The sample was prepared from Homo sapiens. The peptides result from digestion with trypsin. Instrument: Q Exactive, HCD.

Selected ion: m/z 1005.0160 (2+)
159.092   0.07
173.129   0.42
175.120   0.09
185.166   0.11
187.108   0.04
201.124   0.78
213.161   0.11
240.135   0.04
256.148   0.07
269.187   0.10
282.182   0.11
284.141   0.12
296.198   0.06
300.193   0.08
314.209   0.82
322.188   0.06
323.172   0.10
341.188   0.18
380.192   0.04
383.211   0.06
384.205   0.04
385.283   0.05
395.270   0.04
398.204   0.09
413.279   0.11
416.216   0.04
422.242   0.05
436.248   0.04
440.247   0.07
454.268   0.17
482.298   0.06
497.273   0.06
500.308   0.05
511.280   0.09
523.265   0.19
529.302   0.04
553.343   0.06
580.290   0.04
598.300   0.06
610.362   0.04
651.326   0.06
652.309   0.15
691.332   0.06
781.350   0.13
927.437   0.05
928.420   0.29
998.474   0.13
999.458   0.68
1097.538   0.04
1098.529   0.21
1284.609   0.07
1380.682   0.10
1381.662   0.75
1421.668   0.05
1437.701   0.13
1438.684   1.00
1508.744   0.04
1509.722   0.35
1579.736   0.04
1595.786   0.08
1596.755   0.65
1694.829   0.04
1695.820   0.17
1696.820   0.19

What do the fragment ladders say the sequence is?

The neutral mass is 2008.017 Da for the 2+ precursor at m/z 1005.0160.

With water plus a proton (19.018) as the starting point, the y ladder from the C-terminus reads:
y1 175.120: +156.102 = R
y2 322.188: +147.068 = F
y4 523.265: +201.077 = a gap that may be N + S (this step gives no order)
y5 652.309: +129.044 = a gap consistent with E
y6 781.350: +129.041 = E
y7 928.420: +147.070 = F
y8 999.458: +71.038 = A
y9 1098.529: +99.071 = V
y10 1284.609: +186.080 = W
y11 1381.662: +97.053 = P
y12 1438.684: +57.022 = G
y13 1509.722: +71.038 = A
y14 1596.755: +87.033 = S
y15 1695.820: +99.065 = V
MH+ - last y ion: 313.20 = a gap, left open

b series, read from the N-terminus, starting from a proton (1.007):
b2 201.124: +200.117 = a gap that may be L/I + S, or T + V (this step gives no order)
b3 314.209: +113.085 = L/I
b4 413.279: +99.070 = V
b5 500.308: +87.029 = S

What the steps support is [gap 200.117]LVSAGPWVAFE[gap 129.044][gap 201.077]FR; they leave the rest open. L stands for leucine or isoleucine, which have the same mass.

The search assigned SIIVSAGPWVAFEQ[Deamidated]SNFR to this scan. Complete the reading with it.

200.117 Da is SI, whose residues add up to 200.116.
129.044 Da is Q[Deamidated], whose residues add up to 129.043.
201.077 Da is SN, whose residues add up to 201.075.
The peptide's calculated mass is 2008.005 Da.

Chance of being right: 0.98
Interpreted peaks:
y1 175.120
y2 322.188
y4 523.265
y5 652.309
y6 781.350
y7 928.420
y8 999.458
y9 1098.529
y10 1284.609
y11 1381.662
y11 2+ 691.332
y12 1438.684
y13 1509.722
y14 1596.755
y15 1695.820
b2 201.124
b3 314.209
b4 413.279
b5 500.308
y12-NH3 1421.668
y14-NH3 1579.736
b3-H2O 296.198
b4-H2O 395.270
b5-H2O 482.298
b6-H2O 553.343
b7-H2O 610.362
a2 173.129
a4 385.283
internal IV-CO 185.166
internal VS 187.108
internal IV 213.161
internal PW-CO 256.148
internal IVS-H2O 282.182
internal PW 284.141
internal IVS 300.193
internal PWV 383.211
immonium W 159.092
y15 M+1 1696.820